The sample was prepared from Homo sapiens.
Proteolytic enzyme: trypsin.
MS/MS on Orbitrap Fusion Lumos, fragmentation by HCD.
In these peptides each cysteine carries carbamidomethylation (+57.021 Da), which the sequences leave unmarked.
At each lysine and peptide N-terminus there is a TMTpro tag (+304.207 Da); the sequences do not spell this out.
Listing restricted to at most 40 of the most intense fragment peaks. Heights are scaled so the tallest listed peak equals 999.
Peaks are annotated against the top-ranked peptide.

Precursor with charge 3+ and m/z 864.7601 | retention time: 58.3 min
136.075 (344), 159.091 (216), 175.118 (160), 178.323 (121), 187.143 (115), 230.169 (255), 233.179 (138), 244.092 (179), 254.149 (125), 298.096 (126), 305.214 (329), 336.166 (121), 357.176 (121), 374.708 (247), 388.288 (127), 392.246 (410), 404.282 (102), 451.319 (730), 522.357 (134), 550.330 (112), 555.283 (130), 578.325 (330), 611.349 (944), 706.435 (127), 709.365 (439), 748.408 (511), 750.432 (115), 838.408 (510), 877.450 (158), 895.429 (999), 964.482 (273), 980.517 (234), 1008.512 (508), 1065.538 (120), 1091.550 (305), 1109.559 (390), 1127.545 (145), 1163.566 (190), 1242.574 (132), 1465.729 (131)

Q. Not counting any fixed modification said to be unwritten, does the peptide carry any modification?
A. None.

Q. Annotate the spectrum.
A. 136.075 (immonium Y), 159.091 (immonium W), 244.092 (internal-QD), 298.096 (internal-HC), 305.214 (tag ion), 357.176 (internal-LQD), 374.708 (y3++), 392.246 (b1), 451.319 (y1), 550.330 (a2), 578.325 (b2), 611.349 (y2), 709.365 (b3), 748.408 (y3), 838.408 (b4), 877.450 (y4), 895.429 (b5), 964.482 (y5), 980.517 (a6), 1008.512 (b6), 1091.550 (b7-H2O), 1109.559 (b7), 1127.545 (y6), 1242.574 (y7), 1465.729 (b10)

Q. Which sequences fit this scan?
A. SWMEGLTLQDYSEHCK - very strong